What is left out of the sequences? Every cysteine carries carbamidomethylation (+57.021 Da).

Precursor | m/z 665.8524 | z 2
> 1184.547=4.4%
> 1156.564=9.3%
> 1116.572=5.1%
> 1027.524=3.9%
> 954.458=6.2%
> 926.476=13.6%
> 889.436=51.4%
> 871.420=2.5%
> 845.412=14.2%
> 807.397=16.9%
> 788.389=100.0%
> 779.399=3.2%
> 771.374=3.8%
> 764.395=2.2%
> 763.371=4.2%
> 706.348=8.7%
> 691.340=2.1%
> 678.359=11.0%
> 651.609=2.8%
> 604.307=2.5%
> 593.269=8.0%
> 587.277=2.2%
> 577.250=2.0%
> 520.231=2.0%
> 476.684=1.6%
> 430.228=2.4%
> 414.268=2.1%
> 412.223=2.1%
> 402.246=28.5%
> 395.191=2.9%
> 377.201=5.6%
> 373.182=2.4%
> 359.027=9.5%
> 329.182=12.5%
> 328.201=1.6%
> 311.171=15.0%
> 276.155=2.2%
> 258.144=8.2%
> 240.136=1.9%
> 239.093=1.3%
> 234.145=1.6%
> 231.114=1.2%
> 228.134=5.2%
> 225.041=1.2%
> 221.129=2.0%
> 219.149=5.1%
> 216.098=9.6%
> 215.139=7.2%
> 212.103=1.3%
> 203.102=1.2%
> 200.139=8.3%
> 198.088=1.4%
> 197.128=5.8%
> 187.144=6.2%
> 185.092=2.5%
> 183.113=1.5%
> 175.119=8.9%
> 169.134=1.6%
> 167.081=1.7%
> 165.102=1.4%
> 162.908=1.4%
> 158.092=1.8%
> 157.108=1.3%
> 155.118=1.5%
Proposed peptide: ITNLTPSSDGGLR
Certainty: 50%
Other candidates: ITNITPSSDGGLR, 50%
Leucine and isoleucine cannot be told apart here.
Measured neutral mass: 1329.690 Da
Marked peaks, assuming the first: y1 +R = 175.119, y4 +GGL = 402.246, y6 +SD = 604.307, y7 +S = 691.340, y8 +P = 788.389, y9 +T = 889.436, y11 +NL = 1116.572, b2 +IT = 215.139, b3 +N = 329.182, y1-18 = 157.108, y1-17 = 158.092, y3-17 = 328.201, y6-17 = 587.277, y9-18 = 871.420, b2-18 = 197.128, b3-18 = 311.171, a2 = 187.144, int PS-18 = 167.081, int PS = 185.092, int TN-18 = 198.088, int NL-28 = 200.139, int TN = 216.098, int NL = 228.134, int TNLT = 430.228
Further peaks fit a co-eluting peptide: RSEYGLTFTEK, 2+, precursor 665.83. Ions: y2 = 276.155, b3 = 373.182, y3 = 377.201, b5 = 593.269, b6 = 706.348, b7 = 807.397

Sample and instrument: Sample conditions: organism: Carassius carassius. Enzymatic digestion was performed using trypsin. The data come from Q Exactive.